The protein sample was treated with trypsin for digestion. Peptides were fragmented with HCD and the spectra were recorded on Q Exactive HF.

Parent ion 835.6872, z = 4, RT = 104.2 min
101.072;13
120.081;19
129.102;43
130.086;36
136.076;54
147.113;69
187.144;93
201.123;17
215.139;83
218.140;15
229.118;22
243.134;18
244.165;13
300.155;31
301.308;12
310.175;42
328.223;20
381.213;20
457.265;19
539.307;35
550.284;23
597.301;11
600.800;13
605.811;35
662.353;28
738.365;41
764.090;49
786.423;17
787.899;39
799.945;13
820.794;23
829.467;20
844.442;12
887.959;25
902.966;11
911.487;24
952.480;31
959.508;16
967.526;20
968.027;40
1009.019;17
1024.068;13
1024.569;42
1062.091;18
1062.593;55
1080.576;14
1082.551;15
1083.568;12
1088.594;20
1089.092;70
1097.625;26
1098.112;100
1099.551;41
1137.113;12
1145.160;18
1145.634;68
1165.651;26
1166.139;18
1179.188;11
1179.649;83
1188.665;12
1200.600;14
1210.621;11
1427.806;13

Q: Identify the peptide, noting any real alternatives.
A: LDALQQREQQLLESLVFQTPTDASRNNPK, 0.99

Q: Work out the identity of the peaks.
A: immonium Q at 101.072, immonium F at 120.081, y1-H2O at 129.102, y1-NH3 at 130.086, y1 at 147.113, a2 at 201.123, b2 at 229.118, y2 at 244.165, b3 at 300.155, y10(2+) at 550.284, b10-NH3(2+) at 597.301, y11(2+) at 600.800, b10(2+) at 605.811, b11(2+) at 662.353, y13(2+) at 738.365, y7 at 786.423, y14(2+) at 787.899, y15(2+) at 844.442, y16(2+) at 887.959, y17(2+) at 952.480, y18(2+) at 1009.019, b9 at 1082.551, y10 at 1099.551, y11 at 1200.600, b10 at 1210.621

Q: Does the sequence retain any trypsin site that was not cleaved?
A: It contains 2, located after R7 and R25.

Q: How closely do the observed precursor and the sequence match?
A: Calculated m/z 835.6877 implies an error of -0.7 ppm.